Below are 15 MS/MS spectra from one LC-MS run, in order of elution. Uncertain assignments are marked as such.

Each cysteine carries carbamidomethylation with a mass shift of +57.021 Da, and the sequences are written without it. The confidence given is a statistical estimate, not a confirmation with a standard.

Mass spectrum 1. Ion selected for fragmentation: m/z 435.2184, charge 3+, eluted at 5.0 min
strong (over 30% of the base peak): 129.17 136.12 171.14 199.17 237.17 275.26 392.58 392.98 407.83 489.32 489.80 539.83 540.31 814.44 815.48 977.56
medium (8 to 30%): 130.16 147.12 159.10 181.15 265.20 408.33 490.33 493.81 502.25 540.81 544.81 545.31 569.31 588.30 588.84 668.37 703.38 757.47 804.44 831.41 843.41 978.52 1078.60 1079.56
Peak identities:
147.12 y1+ +K
275.26 y3+ +GA
757.47 y8+
814.44 y9+ +G
407.83 y9++
977.56 y10+ +Y
489.32 y10++
1078.60 y11+ +T
539.83 y11++
588.30 y12++ +P
392.98 y12+++
129.17 b2+ or y1-H2O+
136.12 immonium Y
815.48 y9+ isotope
978.52 y10+ isotope
1079.56 y11+ isotope
Shortlist:
#1 GAPTYGGGRPDGAK (99%)

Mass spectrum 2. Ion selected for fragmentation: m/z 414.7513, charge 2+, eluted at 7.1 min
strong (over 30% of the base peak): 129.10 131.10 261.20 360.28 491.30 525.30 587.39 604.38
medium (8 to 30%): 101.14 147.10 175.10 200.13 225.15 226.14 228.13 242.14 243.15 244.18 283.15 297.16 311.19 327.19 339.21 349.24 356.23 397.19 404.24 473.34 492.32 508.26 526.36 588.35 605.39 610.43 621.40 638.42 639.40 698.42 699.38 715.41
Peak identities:
147.10 y1+ +K
261.20 y2+ +N
360.28 y3+ +V
473.34 y4+ +I
587.39 y5+ +N
715.41 y6+ +Q
242.14 b2+ +LQ
356.23 b3+ +N
129.10 y1-H2O+
698.42 y6-NH3+
225.15 b2-NH3+
339.21 b3-NH3+
588.35 y5+ isotope
699.38 y6-NH3+ isotope
Shortlist:
#1 LQNIVNK (99%)

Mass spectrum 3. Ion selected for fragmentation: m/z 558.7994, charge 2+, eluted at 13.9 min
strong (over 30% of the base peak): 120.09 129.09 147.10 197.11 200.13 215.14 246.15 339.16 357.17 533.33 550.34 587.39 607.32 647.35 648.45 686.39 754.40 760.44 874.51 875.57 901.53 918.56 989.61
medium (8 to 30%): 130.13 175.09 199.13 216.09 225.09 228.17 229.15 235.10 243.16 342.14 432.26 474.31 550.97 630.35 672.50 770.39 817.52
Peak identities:
147.10 y1+ +K
246.15 y2+ +V
432.26 y4+ +GE
533.33 y5+ +T
647.35 y6+ +N
760.44 y7+ +L
874.51 y8+ +N
243.16 b2+ +EI
357.17 b3+ +N
129.09 y1-H2O+
228.17 y2-H2O+
630.35 y6-NH3+
225.09 b2-H2O+
339.16 b3-H2O+
215.14 a2+
648.45 y6+ isotope
875.57 y8+ isotope
Shortlist:
#1 EINLNTGEVK (99%)

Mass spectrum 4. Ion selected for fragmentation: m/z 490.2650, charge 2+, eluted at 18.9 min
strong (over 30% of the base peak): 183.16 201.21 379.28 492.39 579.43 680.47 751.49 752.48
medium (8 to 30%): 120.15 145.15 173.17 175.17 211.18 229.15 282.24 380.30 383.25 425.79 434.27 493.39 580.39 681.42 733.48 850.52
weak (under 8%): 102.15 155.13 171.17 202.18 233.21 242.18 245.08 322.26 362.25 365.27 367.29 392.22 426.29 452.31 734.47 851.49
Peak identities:
175.17 y1+ +R
322.26 y2+ +F
379.28 y3+ +G
492.39 y4+ +L
579.43 y5+ +S
680.47 y6+ +T
751.49 y7+ +A
850.52 y8+ +V
425.79 y8++
229.15 b2+ +EV
362.25 y3-NH3+
733.48 y7-H2O+
367.29 y7-H2O++
211.18 b2-H2O+
282.24 b3-H2O+
383.25 b4-H2O+
102.15 a1+
201.21 a2+
120.15 immonium F
380.30 y3+ isotope
493.39 y4+ isotope
580.39 y5+ isotope
681.42 y6+ isotope
752.48 y7+ isotope
851.49 y8+ isotope
Shortlist:
#1 EVATSLGFR (99%)

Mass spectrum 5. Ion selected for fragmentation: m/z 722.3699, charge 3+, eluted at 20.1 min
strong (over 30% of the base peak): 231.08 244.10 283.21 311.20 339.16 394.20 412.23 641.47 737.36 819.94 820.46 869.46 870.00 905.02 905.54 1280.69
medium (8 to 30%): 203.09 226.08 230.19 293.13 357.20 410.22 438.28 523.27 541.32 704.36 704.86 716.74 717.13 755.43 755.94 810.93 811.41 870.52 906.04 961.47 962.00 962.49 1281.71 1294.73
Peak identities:
438.28 y4+
737.36 y7+ +PSD
1280.69 y12+
704.86 y13++ +K
755.43 y14++ +T
819.94 y15++ +E
869.46 y16++ +V
905.02 y17++ +A
962.00 y18++ +L
244.10 b2+ +EN
357.20 b3+ +L
810.93 y15-H2O++
226.08 b2-H2O+
339.16 b3-H2O+
410.22 b4-H2O+
716.74 prec-H2O+++
1281.71 y12+ isotope
Shortlist:
#1 ENLAVETKPNGFKPSDFSGK (90%)

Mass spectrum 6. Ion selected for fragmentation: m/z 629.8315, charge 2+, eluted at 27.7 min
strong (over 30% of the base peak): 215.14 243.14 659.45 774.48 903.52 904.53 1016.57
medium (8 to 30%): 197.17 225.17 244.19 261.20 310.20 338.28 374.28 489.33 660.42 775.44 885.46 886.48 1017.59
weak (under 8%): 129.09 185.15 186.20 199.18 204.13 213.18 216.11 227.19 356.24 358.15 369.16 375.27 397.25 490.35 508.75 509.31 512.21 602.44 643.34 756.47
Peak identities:
204.13 y2+ +GK
261.20 y3+ +G
374.28 y4+ +L
489.33 y5+ +D
602.44 y6+ +I
659.45 y7+ +G
774.48 y8+ +D
903.52 y9+ +E
1016.57 y10+ +I
508.75 y10++
243.14 b2+ +EL
885.46 b8+
129.09 y1-H2O+
756.47 y8-H2O+
225.17 b2-H2O+
338.28 b3-H2O+
215.14 a2+
375.27 y4+ isotope
490.35 y5+ isotope
660.42 y7+ isotope
775.44 y8+ isotope
904.53 y9+ isotope
1017.59 y10+ isotope
Shortlist:
#1 ELIEDGIDLGGK (99%)

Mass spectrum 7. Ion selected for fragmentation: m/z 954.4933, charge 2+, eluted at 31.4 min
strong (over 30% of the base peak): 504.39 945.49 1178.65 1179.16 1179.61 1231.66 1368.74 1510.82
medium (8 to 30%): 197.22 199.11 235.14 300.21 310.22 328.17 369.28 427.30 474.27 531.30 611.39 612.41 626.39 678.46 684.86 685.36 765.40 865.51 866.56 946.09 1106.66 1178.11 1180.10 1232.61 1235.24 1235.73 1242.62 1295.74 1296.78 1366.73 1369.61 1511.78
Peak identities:
1231.66 y11+
1368.74 y12+ +H
684.86 y12++
328.17 b3+ +EVV
427.30 b4+ +V
300.21 a3+
310.22 y2+ or b3-H2O+
945.49 prec-H2O++
1232.61 y11+ isotope
1369.61 y12+ isotope
Shortlist:
#1 EVVVLHGASYVDELSYK (90%)

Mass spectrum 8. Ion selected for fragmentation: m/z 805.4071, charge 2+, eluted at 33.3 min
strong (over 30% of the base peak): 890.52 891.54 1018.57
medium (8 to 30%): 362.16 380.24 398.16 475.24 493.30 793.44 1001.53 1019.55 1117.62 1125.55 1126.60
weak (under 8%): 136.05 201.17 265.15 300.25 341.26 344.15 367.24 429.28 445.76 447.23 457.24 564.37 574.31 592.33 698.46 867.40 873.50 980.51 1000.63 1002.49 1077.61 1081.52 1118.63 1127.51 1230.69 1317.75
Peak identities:
793.44 y6+
890.52 y7+ +P
445.76 y7++
1018.57 y8+ +Q
1117.62 y9+ +V
1230.69 y10+ +L
1317.75 y11+ +S
380.24 b3+ +EYS
493.30 b4+ +L
592.33 b5+ +V
1077.61 b9+
873.50 y7-NH3+
1000.63 y8-H2O+
1001.53 y8-NH3+
362.16 b3-H2O+
475.24 b4-H2O+
574.31 b5-H2O+
265.15 a2+
564.37 a5+
136.05 immonium Y
891.54 y7+ isotope
1002.49 y8-NH3+ isotope
1019.55 y8+ isotope
1118.63 y9+ isotope
Shortlist:
#1 EYSLVQPPYMINR (99%)

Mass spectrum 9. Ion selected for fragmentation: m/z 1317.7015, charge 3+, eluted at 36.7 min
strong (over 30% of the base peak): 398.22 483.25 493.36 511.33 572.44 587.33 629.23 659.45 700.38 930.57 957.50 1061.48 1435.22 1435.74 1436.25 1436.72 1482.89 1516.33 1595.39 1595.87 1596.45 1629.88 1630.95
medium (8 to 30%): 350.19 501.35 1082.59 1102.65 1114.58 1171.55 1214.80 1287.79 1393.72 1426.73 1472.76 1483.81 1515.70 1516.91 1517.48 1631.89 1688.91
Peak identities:
572.44 y5+
659.45 y6+ +S
930.57 y9+ +SAI
501.35 y10++ +A
1102.65 y11+ +T
1482.89 y15+
1114.58 y22++
1393.72 y28++
1472.76 y30++ +SA
1515.70 y31++ +S
350.19 b3+ +VYS
1435.74 b15-H2O+
1483.81 y15+ isotope
Shortlist:
#1 VYSINSVGTSSASSIATVKPESTTTPVALTASAISPSQIK (90%)

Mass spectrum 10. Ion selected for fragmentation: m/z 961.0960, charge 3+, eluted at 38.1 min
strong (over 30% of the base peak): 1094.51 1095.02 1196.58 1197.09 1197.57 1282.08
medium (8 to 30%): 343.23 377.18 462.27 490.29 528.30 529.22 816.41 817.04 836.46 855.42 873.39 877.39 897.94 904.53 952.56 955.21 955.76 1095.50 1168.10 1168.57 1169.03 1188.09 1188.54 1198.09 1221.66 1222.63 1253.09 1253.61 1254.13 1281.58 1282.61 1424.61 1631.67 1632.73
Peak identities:
528.30 y4+
877.39 y7+ +SFD
1221.66 y10+ +SQE
1631.67 y14+
816.41 y14++
1094.51 y19++
1168.10 y20++ +F
1196.58 y21++ +G
1253.09 y22++ +L
1282.08 y23++ +G
377.18 b4+
490.29 b5+ +L
462.27 a5+
955.21 prec-H2O+++
529.22 y4+ isotope
1222.63 y10+ isotope
Shortlist:
#1 GDFGLGFSENIIHASDSQESFDHESR (90%)

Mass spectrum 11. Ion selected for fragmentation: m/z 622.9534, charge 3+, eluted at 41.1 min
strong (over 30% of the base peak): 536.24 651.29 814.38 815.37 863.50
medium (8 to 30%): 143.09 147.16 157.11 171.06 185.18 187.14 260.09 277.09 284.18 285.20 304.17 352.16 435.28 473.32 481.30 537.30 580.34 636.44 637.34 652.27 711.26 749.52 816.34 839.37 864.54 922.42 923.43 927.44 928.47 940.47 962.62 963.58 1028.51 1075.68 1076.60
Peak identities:
147.16 y1+ +K
435.28 y3+ +CQ
536.24 y4+ +T
651.29 y5+ +D
814.38 y6+ +Y
927.44 y7+ +L
1028.51 y8+ +T
157.11 b2+ +VG
304.17 b3+ +F
580.34 b5+ +FE
711.26 b6+ +M
839.37 b7+ +Q
940.47 b8+ +T
922.42 b8-H2O+
537.30 y4+ isotope
652.27 y5+ isotope
815.37 y6+ isotope
923.43 b8-H2O+ isotope
928.47 y7+ isotope
Shortlist:
#1 VGFFEMQTLYDTCQK (99%)

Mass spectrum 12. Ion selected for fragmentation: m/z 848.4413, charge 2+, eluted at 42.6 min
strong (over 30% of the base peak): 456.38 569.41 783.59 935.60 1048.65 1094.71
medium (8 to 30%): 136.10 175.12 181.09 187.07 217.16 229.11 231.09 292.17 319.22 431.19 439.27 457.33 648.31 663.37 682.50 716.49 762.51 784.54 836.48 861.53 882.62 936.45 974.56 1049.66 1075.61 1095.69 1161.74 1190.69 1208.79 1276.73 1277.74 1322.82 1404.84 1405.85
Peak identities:
175.12 y1+ +R
319.22 y3+ +SG
836.48 y7+
935.60 y8+ +V
1048.65 y9+ +L
1161.74 y10+ +I
1276.73 y11+ +D
1404.84 y12+ +Q
292.17 b2+ +YQ
648.31 b5+ +QDI
936.45 y8+ isotope
1049.66 y9+ isotope
1405.85 y12+ isotope
Shortlist:
#1 YQQDILVEQFISGR (99%)

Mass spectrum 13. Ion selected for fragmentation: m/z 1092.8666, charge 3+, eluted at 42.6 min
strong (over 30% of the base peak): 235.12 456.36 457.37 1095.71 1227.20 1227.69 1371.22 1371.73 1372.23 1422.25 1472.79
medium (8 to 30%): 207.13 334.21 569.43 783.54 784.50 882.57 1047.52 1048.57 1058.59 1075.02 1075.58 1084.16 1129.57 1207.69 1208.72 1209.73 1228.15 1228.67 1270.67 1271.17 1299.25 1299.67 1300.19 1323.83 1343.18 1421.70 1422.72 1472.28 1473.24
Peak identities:
1227.20 y21++
1270.67 y22++ +S
1299.25 y23++ +G
1371.22 y25++ +GS
1421.70 y26++ +T
1472.28 y27++ +T
235.12 b2+ +AY
334.21 b3+ +V
207.13 a2+
Shortlist:
#1 AYVTTGSGSPVAYGLLEEEYREDLTVEEAK (60%)
#2 anything else (40%)

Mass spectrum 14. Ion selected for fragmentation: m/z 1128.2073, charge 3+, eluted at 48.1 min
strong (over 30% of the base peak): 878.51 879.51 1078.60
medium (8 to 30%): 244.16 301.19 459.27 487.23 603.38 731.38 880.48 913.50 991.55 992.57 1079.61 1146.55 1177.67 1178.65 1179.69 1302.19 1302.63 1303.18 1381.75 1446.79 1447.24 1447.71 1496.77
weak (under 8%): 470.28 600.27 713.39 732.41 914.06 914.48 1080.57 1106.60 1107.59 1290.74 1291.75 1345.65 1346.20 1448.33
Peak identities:
878.51 y7+
991.55 y8+ +I
1078.60 y9+ +S
1177.67 y10+ +V
1290.74 y11+ +I
301.19 b3+ +SVN
487.23 b4+ +W
731.38 b6+ +PF
600.27 y5-H2O+
470.28 b4-NH3+
713.39 b6-H2O+
1146.55 b10-NH3+
459.27 a4+
879.51 y7+ isotope
992.57 y8+ isotope
1079.61 y9+ isotope
1291.75 y11+ isotope
Shortlist:
#1 SVNWPFSESESSGVVNEEQIVSIPYNDLEK (90%)

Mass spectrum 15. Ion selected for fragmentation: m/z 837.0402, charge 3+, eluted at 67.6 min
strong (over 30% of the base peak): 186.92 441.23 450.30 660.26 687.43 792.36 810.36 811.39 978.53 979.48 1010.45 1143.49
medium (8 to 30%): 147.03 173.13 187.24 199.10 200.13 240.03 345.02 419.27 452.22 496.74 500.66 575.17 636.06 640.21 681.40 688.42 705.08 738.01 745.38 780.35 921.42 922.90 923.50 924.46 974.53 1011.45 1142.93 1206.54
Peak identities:
147.03 y1+ +K
681.40 y6+
810.36 y7+ +E
1010.45 y9+ +TV
921.42 y17-H2O++
780.35 a9+
1011.45 y9+ isotope
Shortlist:
#1 AISGTGYASNEDFDATVEFSNGEK (90%)

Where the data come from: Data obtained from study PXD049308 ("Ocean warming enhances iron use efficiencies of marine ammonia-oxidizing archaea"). The sample was taken from Nitrosopumilus maritimus SCM1. Sample details: strain: SCM1; material: whole cells; medium: trace metal clean medium with 1 mM ammonia. The digestion used trypsin. What were the spectra measured on? Orbitrap Fusion. Low-resolution MS/MS; allow 0.5 m/z on fragment masses.